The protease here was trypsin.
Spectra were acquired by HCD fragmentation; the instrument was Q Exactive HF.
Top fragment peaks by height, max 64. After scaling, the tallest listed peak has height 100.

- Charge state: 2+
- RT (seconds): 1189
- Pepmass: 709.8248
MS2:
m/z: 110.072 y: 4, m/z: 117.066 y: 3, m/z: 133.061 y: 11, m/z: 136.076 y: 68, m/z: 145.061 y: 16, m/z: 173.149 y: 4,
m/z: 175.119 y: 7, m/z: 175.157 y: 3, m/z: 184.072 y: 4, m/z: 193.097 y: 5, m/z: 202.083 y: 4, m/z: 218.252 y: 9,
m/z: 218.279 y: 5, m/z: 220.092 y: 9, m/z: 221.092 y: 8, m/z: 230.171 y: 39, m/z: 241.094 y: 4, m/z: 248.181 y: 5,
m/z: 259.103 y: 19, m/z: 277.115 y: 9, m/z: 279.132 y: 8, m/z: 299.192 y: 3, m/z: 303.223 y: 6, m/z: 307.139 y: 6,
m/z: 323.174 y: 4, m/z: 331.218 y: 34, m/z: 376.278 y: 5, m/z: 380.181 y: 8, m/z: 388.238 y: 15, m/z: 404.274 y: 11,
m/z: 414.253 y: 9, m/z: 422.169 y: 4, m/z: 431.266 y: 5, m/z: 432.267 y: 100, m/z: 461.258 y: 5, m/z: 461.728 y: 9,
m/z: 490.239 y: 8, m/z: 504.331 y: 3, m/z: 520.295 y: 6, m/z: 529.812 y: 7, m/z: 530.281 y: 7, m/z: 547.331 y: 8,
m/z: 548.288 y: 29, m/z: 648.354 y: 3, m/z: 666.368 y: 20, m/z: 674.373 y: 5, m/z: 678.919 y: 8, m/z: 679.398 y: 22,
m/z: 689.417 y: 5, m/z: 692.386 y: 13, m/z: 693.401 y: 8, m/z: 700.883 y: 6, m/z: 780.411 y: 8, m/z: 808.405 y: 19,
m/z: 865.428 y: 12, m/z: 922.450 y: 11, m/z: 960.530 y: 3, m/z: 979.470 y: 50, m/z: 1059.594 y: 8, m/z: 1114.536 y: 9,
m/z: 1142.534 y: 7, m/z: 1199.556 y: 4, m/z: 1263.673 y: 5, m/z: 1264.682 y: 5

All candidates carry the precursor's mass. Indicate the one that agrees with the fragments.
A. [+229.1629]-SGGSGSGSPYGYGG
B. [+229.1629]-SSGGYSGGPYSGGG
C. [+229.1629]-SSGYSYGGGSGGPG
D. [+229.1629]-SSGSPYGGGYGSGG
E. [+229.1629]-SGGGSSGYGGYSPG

Answer: D ([+229.1629]-SSGSPYGGGYGSGG).

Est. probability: 0.99
Ions assigned:
  136.076 imm Y
  979.470 b9
  230.171 intact tag
  548.288 b4
  808.405 b6
  259.103 y4-18
  865.428 b7
  133.061 y2
  922.450 b8
  1114.536 a10
  277.115 y4
  220.092 y3
  780.411 a6
  530.281 b4-18
  1142.534 b10
  520.295 a4
  461.258 b3
  1199.556 b11
  422.169 y5-18
  202.083 y3-18